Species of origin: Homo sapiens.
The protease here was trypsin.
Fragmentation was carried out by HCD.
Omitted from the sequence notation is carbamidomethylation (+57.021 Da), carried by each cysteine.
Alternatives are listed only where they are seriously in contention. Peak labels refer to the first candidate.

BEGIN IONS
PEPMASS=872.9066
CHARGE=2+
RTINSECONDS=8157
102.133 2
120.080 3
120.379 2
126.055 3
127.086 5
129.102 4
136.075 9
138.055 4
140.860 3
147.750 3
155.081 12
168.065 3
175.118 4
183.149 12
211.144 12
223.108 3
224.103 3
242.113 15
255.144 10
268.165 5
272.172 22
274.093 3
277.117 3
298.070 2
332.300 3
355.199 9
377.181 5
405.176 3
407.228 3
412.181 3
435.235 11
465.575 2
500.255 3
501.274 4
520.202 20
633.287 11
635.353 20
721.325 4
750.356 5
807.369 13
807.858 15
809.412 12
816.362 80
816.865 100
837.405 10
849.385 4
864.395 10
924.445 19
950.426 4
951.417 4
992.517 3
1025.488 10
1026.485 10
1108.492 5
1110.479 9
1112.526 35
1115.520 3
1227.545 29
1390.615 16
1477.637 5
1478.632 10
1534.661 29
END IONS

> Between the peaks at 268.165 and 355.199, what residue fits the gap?
The observed gap, 87.034, agrees with the residue mass of serine (S), 87.032.

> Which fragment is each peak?
  127.09 int(PG-CO)
  136.08 imm(Y)
  155.08 int(PG)
  175.12 y1
  183.15 a2
  211.14 b2
  224.10 int(PGS-H2O)
  242.11 int(PGS)
  255.14 y2-NH3
  268.17 b3
  272.17 y2
  355.20 b4
  405.18 int(PGSY)
  435.24 y3
  500.26 b5-H2O
  520.20 int(PGSYD)
  633.29 b6
  635.35 y5
  807.37 y15-H2O^2
  807.86 y15-NH3^2
  816.36 y15^2
  816.87 y15^2 M+1
  837.41 y7
  864.40 parent-NH3^2
  924.45 y8
  1025.49 y9
  1026.49 y9 M+1
  1112.53 y10
  1227.55 y11
  1390.62 y12
  1477.64 y13
  1534.66 y14

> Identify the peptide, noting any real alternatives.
{"LPGSYDSTSSDSLYPR": 0.99}

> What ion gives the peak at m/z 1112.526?
At m/z 1112.526 the ion is y10, which denotes the last 10 residues (STSSDSLYPR), charge 1+.

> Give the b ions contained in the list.
b2, b3, b4 and b6.

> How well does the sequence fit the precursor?
m/z calculated: 872.9049. Resulting error: +2.0 ppm.